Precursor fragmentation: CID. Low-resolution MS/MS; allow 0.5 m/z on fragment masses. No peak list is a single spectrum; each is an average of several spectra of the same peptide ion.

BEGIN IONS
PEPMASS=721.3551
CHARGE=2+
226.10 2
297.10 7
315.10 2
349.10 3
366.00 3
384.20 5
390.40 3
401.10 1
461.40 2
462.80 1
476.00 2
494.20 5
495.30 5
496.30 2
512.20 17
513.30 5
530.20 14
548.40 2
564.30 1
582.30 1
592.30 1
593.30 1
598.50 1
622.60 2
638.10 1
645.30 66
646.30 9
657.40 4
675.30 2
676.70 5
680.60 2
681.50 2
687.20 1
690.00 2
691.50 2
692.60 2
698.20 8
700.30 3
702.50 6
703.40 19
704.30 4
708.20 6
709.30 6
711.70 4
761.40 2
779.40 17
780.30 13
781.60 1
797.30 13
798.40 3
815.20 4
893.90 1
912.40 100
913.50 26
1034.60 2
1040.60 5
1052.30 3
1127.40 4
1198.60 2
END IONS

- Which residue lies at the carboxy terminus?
  Arginine, symbol R.

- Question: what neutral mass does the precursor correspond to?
  By the relation M = (m/z − 1.00728) × 2, M is 1440.696 Da.

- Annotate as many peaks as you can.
  645.30 = y6, 912.40 = y9, 1040.60 = y10, 1127.40 = y11, 315.10 = b3, 530.20 = b5, 797.30 = b8, 226.10 = b2-18, 297.10 = b3-18, 384.20 = b4-18, 512.20 = b5-18, 708.20 = b7-18, 779.40 = b8-18, 513.30 = b5-18 iso1, 646.30 = y6 iso1, 913.50 = y9 iso1

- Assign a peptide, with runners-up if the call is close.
  ENASQPVAPSASQR
Confidence in the match: very strong, 99%

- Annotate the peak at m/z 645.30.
  It is y6 at m/z 645.30: the last 6 residues (PSASQR), charge 1+.